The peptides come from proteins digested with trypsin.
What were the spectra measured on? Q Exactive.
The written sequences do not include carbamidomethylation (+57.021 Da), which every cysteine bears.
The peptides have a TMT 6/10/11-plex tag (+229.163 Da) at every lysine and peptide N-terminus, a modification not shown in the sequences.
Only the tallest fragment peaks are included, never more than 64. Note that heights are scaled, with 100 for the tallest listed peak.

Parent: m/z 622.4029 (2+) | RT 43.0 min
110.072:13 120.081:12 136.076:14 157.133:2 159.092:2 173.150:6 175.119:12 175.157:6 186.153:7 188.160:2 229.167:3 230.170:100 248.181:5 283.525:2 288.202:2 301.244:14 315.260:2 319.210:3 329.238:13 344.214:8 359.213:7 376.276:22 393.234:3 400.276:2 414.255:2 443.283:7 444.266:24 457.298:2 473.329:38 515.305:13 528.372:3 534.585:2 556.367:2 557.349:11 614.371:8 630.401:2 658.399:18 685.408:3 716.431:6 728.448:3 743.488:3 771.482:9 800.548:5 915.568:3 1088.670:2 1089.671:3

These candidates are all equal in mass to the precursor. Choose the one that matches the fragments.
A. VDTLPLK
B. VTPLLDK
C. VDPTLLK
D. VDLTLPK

The answer is D.

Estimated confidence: 99%
Ion assignments: 230.170 (whole tag); 301.244 (a1); 329.238 (b1); 376.276 (y1); 444.266 (b2); 473.329 (y2); 557.349 (b3); 630.401 (a4); 658.399 (b4); 743.488 (a5); 771.482 (b5); 800.548 (y5); 915.568 (y6)